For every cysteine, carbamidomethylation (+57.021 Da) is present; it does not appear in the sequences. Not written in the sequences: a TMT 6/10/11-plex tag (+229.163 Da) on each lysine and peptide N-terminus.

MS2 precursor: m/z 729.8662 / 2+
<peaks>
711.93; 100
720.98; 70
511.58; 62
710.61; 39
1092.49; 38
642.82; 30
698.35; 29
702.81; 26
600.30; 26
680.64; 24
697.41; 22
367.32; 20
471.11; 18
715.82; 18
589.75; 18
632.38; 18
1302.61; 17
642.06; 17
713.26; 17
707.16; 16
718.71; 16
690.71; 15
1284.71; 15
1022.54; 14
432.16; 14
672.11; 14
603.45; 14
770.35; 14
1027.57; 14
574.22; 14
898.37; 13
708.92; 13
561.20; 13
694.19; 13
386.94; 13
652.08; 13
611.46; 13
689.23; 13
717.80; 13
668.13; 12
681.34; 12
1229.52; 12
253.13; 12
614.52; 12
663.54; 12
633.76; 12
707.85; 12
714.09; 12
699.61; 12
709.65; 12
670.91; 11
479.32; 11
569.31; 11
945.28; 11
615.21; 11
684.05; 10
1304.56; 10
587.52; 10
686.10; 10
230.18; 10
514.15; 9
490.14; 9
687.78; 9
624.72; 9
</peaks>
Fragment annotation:
432.16  y3
561.20  y4
689.23  y5
945.28  y7
1092.49  y8
367.32  b1
770.35  b4
898.37  b5
1027.57  b6
1284.71  b8
642.82  b8++
614.52  a3
720.98  p-H2O++
Ranking:
* HFQQQEQER (secure, 99%)
Error: -2.5 ppm; Cleavages seen: 6 of 8; From protein: MAP7 domain-containing protein 1 (MAP7D1, Q3KQU3); Organism: Homo sapiens; Measured neutral mass: 1457.718 Da; Residues the ladder does not order: Q7-E8

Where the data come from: Material from Homo sapiens was analysed. Experimental condition: material: cells; health: high grade serous ovarian cancer; extract: acetyl-lysine peptide enrichment (acetylome); multiplexed conditions: cell line pairs (platinum-sensitive and resistant), carboplatin 8 h, 24 h or vehicle, plus bridge channel. Digestion protease: trypsin. Instrument = Orbitrap Fusion; fragmentation = CID. Fragment masses are of low resolution, good to about 0.5 m/z.